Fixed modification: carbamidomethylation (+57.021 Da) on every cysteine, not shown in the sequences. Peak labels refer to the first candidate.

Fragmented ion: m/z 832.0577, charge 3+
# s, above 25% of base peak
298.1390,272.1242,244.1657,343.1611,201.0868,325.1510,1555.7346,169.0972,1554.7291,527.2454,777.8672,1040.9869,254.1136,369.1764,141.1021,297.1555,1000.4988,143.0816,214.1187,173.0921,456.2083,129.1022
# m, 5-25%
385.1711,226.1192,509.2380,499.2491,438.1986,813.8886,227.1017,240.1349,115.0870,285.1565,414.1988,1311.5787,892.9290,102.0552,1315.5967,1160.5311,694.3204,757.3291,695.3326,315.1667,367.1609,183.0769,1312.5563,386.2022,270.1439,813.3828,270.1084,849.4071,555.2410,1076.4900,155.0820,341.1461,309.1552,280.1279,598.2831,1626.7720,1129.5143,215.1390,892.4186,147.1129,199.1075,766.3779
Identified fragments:
102.0552: a1
115.0870: int AA-CO
129.1022: y1-H2O
141.1021: int AP-CO
143.0816: int AA
147.1129: y1
169.0972: int AP
173.0921: a2
183.0769: b2-H2O
199.1075: int EP-CO
201.0868: b2
214.1187: int AAA
227.1017: int EP
240.1349: int AAP
244.1657: y2
254.1136: b3-H2O
272.1242: b3
280.1279: int PAE-H2O
285.1565: int AAAA
297.1555: int PAAG
298.1390: int PAE
315.1667: a4
325.1510: b4-H2O
343.1611: b4
369.1764: int APAE
385.1711: int PAES
386.2022: a5
414.1988: b5
456.2083: int PAESA
527.2454: int PAESAA
555.2410: int PAAGEE
777.8672: y15(2+)
813.3828: y16(2+)
813.8886: y16(2+)+i
892.4186: y18(2+)
1000.4988: y9
1040.9869: y21(2+)
1315.5967: y12
1554.7291: y15
1555.7346: y15+i
Potential peptides:
1) EAAAAPAESAAPAAGEEPSKEEGEPK (very likely)
PTMs: none
Calculated monoisotopic mass: 2493.1507 Da
Matched intensity: 80%
From protein: Brain acid soluble protein 1 (BASP1, P80723)
Location: 124-149
Organism: Homo sapiens

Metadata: Organism(s): Homo sapiens. Experimental condition: run type: fraction series; material: post-mortem brain tissue; clinical group: dementia; fraction: ERLIC fraction 15. Fragmentation was done with HCD.